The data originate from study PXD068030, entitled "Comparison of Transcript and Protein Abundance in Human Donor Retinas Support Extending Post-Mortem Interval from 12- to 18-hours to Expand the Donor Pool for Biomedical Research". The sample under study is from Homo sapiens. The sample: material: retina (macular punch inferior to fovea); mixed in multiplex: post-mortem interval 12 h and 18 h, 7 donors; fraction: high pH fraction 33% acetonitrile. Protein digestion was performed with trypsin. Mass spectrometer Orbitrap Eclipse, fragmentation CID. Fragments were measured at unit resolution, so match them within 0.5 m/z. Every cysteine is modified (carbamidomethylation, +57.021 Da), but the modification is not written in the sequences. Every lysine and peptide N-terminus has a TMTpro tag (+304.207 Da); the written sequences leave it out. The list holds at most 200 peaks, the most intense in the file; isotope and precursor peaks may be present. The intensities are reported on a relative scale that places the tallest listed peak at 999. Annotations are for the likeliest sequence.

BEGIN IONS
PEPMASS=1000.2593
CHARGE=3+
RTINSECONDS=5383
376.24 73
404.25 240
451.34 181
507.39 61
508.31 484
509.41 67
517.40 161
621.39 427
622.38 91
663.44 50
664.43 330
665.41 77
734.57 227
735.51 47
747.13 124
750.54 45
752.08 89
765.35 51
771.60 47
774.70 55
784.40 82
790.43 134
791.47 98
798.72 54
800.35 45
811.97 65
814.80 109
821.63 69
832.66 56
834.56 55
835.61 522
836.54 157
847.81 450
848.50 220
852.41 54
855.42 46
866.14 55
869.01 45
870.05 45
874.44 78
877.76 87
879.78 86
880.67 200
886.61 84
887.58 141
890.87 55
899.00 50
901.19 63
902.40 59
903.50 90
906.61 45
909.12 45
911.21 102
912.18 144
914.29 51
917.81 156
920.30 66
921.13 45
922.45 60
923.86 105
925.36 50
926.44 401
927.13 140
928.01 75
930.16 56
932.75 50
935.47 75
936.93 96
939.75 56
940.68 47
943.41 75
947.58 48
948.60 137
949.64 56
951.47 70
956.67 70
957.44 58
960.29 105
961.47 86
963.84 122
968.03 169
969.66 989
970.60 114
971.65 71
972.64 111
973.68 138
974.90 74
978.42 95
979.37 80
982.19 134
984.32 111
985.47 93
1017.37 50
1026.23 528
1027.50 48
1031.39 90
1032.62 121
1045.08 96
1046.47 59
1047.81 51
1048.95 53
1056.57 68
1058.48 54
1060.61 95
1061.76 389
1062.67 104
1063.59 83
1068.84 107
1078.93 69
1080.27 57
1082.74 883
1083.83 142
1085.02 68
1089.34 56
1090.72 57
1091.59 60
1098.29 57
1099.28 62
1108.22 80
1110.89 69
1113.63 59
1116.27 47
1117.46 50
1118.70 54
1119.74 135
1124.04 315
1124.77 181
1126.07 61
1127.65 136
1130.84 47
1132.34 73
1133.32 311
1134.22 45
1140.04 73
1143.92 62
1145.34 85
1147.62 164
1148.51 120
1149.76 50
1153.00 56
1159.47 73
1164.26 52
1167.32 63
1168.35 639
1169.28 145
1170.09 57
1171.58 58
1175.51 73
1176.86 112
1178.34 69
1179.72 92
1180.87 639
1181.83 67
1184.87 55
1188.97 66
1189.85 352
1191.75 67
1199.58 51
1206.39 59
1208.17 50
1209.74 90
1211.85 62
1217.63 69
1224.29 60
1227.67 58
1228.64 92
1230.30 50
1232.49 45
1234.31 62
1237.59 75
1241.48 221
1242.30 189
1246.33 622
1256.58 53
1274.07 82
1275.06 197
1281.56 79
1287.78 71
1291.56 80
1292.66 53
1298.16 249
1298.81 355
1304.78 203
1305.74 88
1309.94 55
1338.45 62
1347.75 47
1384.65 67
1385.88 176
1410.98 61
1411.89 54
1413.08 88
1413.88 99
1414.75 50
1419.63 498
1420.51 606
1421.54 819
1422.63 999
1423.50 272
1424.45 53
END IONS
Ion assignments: y1 = 451.34 | y2 = 508.31 | y3 = 621.39 | y4 = 734.57 | y5 = 835.61 | y6 = 948.60 | y7 = 1061.76 | y8 = 1176.86 | y9 = 1304.78 | y11²⁺ = 926.44 | y12²⁺ = 984.32 | y15²⁺ = 1119.74 | y16²⁺ = 1168.35 | y18²⁺ = 1298.16 | b1 = 404.25 | b2 = 517.40 | b3 = 664.43 | b6 = 903.50 | b7 = 1032.62 | b8 = 1147.62 | b9²⁺ = 790.43 | b10²⁺ = 847.81 | b11²⁺ = 912.18 | b12²⁺ = 969.66 | b13²⁺ = 1026.23 | b14²⁺ = 1082.74 | b15²⁺ = 1133.32 | b16²⁺ = 1189.85 | b17²⁺ = 1246.33 | b18²⁺ = 1275.06 | b16-H2O²⁺ = 1180.87 | a1 = 376.24 | y2 13C = 509.41 | y3 13C = 622.38 | b3 13C = 665.41 | y4 13C = 735.51 | y5 13C = 836.54 | y6 13C = 949.64 | y7 13C = 1062.67 | b8 13C = 1148.51 | y9 13C = 1305.74
Hits: {"VIFPAAEDKDQDLITIIGK": 0.99}
PTMs: only the fixed ones
Elemental formula: C119[13C]21H231N25[15N]6O39
Mass error: -0.4 ppm
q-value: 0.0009
From protein: Vigilin (HDLBP, Q00341)
Order not fixed by the main ion series: none